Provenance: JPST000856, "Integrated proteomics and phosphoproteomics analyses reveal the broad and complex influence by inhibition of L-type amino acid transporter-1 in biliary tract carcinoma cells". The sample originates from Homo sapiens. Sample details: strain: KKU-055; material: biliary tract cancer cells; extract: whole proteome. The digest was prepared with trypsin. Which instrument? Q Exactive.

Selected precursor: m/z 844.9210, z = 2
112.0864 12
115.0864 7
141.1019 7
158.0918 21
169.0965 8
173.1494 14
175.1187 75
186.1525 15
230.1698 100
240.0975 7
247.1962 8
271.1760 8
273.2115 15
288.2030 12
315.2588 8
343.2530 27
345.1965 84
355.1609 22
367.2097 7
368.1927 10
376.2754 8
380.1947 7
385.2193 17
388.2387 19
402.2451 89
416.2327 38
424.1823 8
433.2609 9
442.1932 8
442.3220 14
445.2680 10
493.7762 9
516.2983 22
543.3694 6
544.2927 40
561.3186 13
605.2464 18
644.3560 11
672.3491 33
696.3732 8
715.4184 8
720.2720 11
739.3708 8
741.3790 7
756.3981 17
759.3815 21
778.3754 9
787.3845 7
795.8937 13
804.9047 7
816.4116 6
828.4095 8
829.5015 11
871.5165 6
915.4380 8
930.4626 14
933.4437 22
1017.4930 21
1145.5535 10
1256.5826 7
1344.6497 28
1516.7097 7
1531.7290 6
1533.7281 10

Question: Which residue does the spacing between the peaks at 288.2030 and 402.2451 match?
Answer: Difference 114.0421, in line with asparagine (N) (residue mass 114.0429).

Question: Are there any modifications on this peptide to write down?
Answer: Yes. On the peptide: a TMT 6/10/11-plex tag on the N-terminus.

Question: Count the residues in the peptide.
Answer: A total of 14 residues.

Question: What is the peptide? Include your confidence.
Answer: (+229.16)-DAQQSSSPAADNLR, 99%

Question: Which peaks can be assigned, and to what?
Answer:
- R-NH3 immonium, 112.09
- internal-PA-CO, 141.10
- y1-NH3, 158.09
- internal-PA, 169.10
- y1, 175.12
- intact tag, 230.17
- y2-NH3, 271.18
- y2, 288.20
- b1, 345.20
- internal-PAAD, 355.16
- y3-NH3, 385.22
- a2, 388.24
- y3, 402.25
- b2, 416.23
- a3, 516.30
- b3, 544.29
- a4, 644.36
- b4, 672.35
- y7-NH3, 739.37
- y7, 756.40
- b5, 759.38
- b6-H2O, 828.41
- b7-H2O, 915.44
- y9, 930.46
- b7, 933.44
- y10, 1017.49
- y11, 1145.55
- y12-NH3, 1256.58
- y13, 1344.65

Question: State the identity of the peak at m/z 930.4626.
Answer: Peak m/z 930.4626 -> y9: the last 9 residues (SSPAADNLR), charge 1+.

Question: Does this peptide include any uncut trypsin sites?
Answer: None.

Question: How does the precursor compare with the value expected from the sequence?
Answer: Compared with the calculated m/z (844.9237), the error amounts to -3.2 ppm.

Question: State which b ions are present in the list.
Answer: b1, b2, b3, b4, b5 and b7.